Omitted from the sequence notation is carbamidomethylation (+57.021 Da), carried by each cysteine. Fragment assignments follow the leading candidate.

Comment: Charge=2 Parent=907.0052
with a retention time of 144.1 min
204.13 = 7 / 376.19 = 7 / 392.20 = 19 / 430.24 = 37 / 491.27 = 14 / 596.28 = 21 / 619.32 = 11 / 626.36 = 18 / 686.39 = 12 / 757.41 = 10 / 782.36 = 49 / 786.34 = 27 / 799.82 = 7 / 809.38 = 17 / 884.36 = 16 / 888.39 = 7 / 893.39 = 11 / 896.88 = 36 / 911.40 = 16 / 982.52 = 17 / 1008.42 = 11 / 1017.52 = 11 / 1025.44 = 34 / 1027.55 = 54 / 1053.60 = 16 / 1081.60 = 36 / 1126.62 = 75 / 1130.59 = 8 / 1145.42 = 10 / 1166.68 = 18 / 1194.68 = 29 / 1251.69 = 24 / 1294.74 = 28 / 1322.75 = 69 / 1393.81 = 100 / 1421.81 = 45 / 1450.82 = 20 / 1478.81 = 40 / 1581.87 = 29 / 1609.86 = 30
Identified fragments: a14 = 1393.81, b13 = 1322.75, b14 = 1421.81, b15 = 1478.81, b10 = 1081.60, b16 = 1609.86, b11 = 1194.68, b12 = 1251.69, y4 = 392.20, a11 = 1166.68, b12^2 = 626.36, b9 = 982.52, a10 = 1053.60, y5 = 491.27, b6 = 686.39, y7 = 619.32, y2 = 204.13
Rank 1: SVELTRPQAVLGAVGMGK
Match confidence: 0.98
Formula: C78H137N23O24S
Monoisotopic mass: 1811.9928 Da
Precursor mass error: +1.7 ppm

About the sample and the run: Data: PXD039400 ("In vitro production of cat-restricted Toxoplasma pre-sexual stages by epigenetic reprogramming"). The study's record names Homo sapiens and Toxoplasma gondii RH. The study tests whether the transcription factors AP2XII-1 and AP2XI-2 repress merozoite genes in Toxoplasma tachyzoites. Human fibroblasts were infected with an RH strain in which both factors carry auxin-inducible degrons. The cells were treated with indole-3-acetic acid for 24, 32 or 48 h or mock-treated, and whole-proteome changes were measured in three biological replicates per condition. Conditions of this sample: strain: RH AP2XII-1 mAID / AP2XI-2 mAID; material: infected human foreskin fibroblast cells; genotype: AP2XII-1 and AP2XI-2 conditional double knockdown (auxin-inducible degron); treatment: indole-3-acetic acid (AP2 depletion); time: 48 h; medium: DMEM with 10% fetal bovine serum. Cleaved with trypsin. The instrument was Q Exactive HF.